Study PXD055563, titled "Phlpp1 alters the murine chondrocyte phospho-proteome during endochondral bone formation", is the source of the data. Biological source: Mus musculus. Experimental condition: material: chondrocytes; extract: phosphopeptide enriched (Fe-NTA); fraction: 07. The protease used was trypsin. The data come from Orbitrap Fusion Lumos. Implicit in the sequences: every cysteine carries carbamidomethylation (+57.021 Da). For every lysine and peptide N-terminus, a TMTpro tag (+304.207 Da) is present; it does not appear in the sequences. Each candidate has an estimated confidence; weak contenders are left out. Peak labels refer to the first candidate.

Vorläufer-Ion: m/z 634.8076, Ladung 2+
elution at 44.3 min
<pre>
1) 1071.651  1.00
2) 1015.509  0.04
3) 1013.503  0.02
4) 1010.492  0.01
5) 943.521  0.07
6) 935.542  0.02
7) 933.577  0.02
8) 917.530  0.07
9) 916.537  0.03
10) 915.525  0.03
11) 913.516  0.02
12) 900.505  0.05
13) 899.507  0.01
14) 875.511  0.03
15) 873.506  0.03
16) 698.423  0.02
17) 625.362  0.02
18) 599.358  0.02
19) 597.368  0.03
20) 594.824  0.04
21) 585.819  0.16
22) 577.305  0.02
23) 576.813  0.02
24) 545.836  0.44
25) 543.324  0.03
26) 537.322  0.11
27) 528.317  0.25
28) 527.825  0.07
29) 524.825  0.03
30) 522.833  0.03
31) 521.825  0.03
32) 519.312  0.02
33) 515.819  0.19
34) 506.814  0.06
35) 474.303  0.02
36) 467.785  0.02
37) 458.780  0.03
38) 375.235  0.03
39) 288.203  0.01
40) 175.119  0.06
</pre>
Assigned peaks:
| m/z | ion |
|---|---|
| 585.819 | prec-H3PO4^2+ |
| 175.119 | y1 |
| 543.324 | y5-H3PO4 |
| 375.235 | y3 |
| 474.303 | y4 |
| 288.203 | y2 |
Proposed peptides:
#1 S[+79.9663]RS[+79.9663]VSLR [0.90]
Mods: phosphorylation on S1 and phosphorylation on S3 | Formula: C40[13C]7H88N14[15N]2O20P2 | Mass error: -0.4 ppm | Intensity explained: 10% | Bond coverage: 4 of 6 | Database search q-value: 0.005 | Source protein: Serine/arginine-rich splicing factor 7 (Srsf7, Q8BL97) | Species: Mus musculus